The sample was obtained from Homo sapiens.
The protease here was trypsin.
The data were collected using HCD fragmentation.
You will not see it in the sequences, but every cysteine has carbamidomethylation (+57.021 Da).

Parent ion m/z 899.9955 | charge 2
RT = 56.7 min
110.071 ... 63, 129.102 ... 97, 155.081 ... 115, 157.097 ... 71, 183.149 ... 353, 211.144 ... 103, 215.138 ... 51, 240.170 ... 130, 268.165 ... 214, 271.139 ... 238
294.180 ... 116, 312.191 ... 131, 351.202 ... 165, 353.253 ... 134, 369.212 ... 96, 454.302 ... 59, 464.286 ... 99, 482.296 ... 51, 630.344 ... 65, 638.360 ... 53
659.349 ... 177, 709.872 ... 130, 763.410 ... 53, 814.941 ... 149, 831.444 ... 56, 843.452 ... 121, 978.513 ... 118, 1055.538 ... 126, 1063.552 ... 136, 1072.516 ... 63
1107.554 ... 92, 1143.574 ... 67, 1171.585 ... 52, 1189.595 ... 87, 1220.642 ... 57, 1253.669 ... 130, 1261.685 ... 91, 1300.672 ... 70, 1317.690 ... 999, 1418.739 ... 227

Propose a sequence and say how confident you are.
IGPITPLEFYREHVK [very high]

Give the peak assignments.
110.071 -> Imm-H, 129.102 -> y1-H2O, 155.081 -> internal GP, 183.149 -> internal PI-CO, 211.144 -> internal PI, 215.138 -> internal IT, 240.170 -> a3, 268.165 -> b3, 294.180 -> internal PIT-H2O, 312.191 -> internal PIT, 369.212 -> internal GPIT, 454.302 -> a5, 464.286 -> b5-H2O, 482.296 -> b5, 659.349 -> y10 2+, 709.872 -> y11 2+, 814.941 -> y13 2+, 831.444 -> y6, 843.452 -> y14 2+, 978.513 -> y7, 1107.554 -> y8, 1220.642 -> y9, 1300.672 -> y10-NH3, 1317.690 -> y10, 1418.739 -> y11

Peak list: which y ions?
y6, y7, y8, y9, y10, y11, y13 and y14.

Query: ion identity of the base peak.
m/z 1317.690: y10, the last 10 residues (PLEFYREHVK), charge 1+.

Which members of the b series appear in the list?
b3 and b5.